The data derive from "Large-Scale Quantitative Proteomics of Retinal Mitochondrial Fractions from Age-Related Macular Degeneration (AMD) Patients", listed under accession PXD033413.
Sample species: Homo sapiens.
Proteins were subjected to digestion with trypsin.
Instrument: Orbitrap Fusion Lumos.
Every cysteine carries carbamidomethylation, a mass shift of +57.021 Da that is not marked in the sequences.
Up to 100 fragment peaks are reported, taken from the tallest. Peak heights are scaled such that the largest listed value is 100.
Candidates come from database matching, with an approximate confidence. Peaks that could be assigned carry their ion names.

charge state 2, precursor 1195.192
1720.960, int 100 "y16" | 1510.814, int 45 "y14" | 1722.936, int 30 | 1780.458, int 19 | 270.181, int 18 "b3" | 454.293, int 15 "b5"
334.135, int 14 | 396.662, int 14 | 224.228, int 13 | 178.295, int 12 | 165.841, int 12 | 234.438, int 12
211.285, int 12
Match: VVALASKPLPTVPSLEAAQQLTR
Confidence in the match: weak, 60%
Neutral mass: 2388.369 Da